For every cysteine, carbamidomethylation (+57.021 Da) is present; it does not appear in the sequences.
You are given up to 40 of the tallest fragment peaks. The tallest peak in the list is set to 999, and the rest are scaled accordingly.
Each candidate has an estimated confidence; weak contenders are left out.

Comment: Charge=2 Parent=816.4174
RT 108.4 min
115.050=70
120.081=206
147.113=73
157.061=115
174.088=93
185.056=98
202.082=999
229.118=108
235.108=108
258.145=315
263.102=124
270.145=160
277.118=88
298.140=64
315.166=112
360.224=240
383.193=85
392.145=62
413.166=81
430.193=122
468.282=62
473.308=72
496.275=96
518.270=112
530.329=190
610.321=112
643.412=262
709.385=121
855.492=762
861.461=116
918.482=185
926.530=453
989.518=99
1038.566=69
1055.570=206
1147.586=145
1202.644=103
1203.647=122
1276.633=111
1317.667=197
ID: SNIDFEAPDLGINVK 0.99
Modifications: none; Molecular formula: C72H114N18O25; Mass error: -0.0 ppm; Matched intensity: 76%; Cleavages seen: 11 of 14; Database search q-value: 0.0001; Protein: AHNAK nucleoprotein (AHNAK, A0A671VWS5); Location: 6050-6064; Observed mass: 1630.820 Da
Peaks accounted for:
  147.113 y1
  360.224 y3
  473.308 y4
  530.329 y5
  643.412 y6
  855.492 y8
  926.530 y9
  1055.570 y10
  1202.644 y11
  1317.667 y12
  202.082 b2
  315.166 b3
  430.193 b4
  185.056 b2-NH3
  298.140 b3-NH3
  413.166 b4-NH3
  174.088 a2
  229.118 int ID
  235.108 int DF-CO
  263.102 int DF
  277.118 int FE
  383.193 int PDLG
  392.145 int DFE
  496.275 int PDLGI
  610.321 int PDLGIN
  120.081 immonium F
  1203.647 y11 13C

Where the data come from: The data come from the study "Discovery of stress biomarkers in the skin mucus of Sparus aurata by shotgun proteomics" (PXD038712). Sampled organism(s): Sparus aurata. The sample: material: skin mucus; treatment: hypoxia. enzyme=trypsin. The mass spectrometer was Q Exactive.